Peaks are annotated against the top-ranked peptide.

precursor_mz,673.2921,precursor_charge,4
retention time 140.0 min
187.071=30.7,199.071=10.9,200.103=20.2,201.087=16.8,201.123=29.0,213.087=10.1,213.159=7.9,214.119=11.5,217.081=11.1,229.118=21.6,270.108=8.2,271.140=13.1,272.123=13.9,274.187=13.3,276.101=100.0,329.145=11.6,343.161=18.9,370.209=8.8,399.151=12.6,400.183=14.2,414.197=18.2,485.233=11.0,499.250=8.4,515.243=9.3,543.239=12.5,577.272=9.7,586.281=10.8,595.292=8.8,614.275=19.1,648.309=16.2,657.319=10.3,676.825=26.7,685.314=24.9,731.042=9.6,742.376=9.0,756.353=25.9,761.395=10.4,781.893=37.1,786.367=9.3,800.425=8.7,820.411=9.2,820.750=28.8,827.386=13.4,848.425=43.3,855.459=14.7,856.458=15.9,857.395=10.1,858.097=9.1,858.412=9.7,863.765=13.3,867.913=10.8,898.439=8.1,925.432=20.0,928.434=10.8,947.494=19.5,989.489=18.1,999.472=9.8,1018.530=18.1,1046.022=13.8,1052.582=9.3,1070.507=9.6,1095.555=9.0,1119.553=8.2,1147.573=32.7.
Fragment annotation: 187.071 [y2-18], 756.353 [b9], 685.314 [b8], 614.275 [b7], 343.161 [b4], 414.197 [b5], 827.386 [b10], 543.239 [b6], 214.119 [b3], 586.281 [a7], 657.319 [a8], 515.243 [a6]
Likeliest peptide: AAAEAEAAAAAEAAKAEDAPDGETESSEG [0.90]
Modified residues: none
Molecular formula: C107H168N30O51
Calculated mass: 2689.1475 Da
Matched intensity: 20%
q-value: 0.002
Precursor neutral mass: 2689.139 Da
Order not shown by the fragments: A11-G29

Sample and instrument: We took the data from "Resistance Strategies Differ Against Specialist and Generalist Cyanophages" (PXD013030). Sample details: organism: Synechococcus; treatment: cyanophage infection. Cleavage enzyme: trypsin. The mass spectrometer used was Q Exactive, with HCD as the fragmentation method.